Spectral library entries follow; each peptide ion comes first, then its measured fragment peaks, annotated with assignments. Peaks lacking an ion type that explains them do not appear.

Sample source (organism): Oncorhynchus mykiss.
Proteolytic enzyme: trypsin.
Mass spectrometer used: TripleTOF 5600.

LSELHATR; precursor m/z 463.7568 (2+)
201.13 11 b_2
209.10 7 int HA
242.63 28 y_4^2
258.15 7 y_2-H2O
276.16 13 y_2
299.17 11 y_5^2
312.16 27 b_3-H2O
330.17 19 y_3-NH3
347.20 59 y_3
354.70 11 y_6-H2O^2
363.70 19 y_6^2
407.21 36 y_7^2
443.26 13 b_4
454.76 11 p-H2O^2
467.23 9 y_4-NH3
484.26 88 y_4
580.31 15 b_5
597.35 60 y_5
651.34 11 b_6
708.38 6 y_6-H2O
709.37 6 y_6-NH3
726.38 51 y_6
795.40 7 y_7-H2O
813.43 100 y_7
Assignment confidence: high, 99%